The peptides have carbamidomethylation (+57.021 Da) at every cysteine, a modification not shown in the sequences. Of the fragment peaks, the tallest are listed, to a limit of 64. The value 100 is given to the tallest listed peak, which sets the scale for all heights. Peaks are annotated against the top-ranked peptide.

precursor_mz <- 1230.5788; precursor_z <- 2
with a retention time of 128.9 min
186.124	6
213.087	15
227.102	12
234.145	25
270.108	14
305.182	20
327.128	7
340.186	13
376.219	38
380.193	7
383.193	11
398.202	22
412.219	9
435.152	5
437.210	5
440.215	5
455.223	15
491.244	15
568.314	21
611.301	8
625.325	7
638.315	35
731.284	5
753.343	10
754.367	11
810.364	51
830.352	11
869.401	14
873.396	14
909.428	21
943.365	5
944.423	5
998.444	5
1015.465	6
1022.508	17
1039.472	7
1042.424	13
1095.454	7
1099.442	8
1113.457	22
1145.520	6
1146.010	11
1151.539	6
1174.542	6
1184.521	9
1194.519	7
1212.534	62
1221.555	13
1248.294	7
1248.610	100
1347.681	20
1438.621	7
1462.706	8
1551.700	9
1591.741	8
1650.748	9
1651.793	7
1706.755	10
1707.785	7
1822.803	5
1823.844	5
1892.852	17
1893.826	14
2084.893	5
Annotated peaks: y_2 +SK 234.145, y_3 +A 305.182, y_4 +A 376.219, y_5 +D 491.244, y_6 +F 638.315, y_7 +D 753.343, y_8 +G 810.364, y_9 +V 909.428, y_10 +L 1022.508, y_11 +E 1151.539, y_12 +P 1248.610, y_13 +V 1347.681, y_14 +D 1462.706, y_15 +E 1591.741, y_16 +D 1706.755, y_18 +GE 1892.852, y_20++ +GK 1039.472, y_22++ +PD 1145.520, b_4 383.193, b_5 +G 440.215, b_6 +K 568.314, b_7 +G 625.325, b_8 +E 754.367, b_9 +D 869.401, b_10 +E 998.444, b_11 +D 1113.457, b_12 +V 1212.534, b_14 +PE 1438.621, b_15 +L 1551.700, b_17 +VG 1707.785, b_18 +D 1822.803, b_20 +FD 2084.893, b_11-H2O 1095.454, b_12-H2O 1194.519, a_5 412.219, precursor-H2O++ 1221.555, internal GK 186.124, internal PD 213.087, internal PE 227.102, internal GPD 270.108, internal GPDG 327.128, internal PEL 340.186, internal PDGK 398.202, internal GDFD 435.152, internal PDGKG 455.223, internal PELVGD 611.301
Best candidate: LGPDGKGEDEDVPELVGDFDAASK
How sure: almost certain
Modified residues: none
Formula: C105H162N26O42
Calculated monoisotopic mass: 2459.1340 Da
Mass error: +3.7 ppm
Backbone bonds with an ion: 20 of 23
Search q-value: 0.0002
Species: Caenorhabditis elegans
Neutral mass: 2459.143 Da

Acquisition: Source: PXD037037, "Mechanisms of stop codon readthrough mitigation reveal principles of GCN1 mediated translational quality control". Organisms in this study: Caenorhabditis elegans and Homo sapiens. The proteins were cleaved with trypsin. Run on Q Exactive HF, fragmented with HCD.